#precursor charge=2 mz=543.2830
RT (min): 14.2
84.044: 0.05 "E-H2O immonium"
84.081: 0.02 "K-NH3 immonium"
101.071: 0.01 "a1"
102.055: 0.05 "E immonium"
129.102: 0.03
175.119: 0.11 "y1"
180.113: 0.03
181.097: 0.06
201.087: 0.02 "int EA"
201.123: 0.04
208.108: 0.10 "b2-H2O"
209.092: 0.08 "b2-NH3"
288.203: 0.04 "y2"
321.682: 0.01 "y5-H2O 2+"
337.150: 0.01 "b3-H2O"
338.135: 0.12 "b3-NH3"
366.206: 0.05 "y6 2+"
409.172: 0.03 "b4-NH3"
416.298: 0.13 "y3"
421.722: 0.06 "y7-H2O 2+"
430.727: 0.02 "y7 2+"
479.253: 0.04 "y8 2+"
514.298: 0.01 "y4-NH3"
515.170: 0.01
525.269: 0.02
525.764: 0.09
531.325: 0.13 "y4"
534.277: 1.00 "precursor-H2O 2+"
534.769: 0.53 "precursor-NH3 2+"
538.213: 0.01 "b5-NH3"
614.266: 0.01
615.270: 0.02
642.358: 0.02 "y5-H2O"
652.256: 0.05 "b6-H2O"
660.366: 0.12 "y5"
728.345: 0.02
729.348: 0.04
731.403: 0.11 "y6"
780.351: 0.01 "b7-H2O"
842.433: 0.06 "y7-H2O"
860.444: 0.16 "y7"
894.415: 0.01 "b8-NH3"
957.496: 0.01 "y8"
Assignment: QPEAEDKIR (confident)
Elemental formula: C45H76N14O17
Calculated monoisotopic mass: 1084.5513 Da
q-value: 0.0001

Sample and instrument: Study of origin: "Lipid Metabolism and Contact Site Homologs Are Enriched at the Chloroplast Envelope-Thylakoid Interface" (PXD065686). This one is from Lathyrus oleraceus. Conditions of this sample: material: chloroplast membrane fraction; extract: sucrose gradient membrane fraction, in-gel tryptic digest. Proteins were subjected to digestion with trypsin. Spectra were acquired on Orbitrap Eclipse.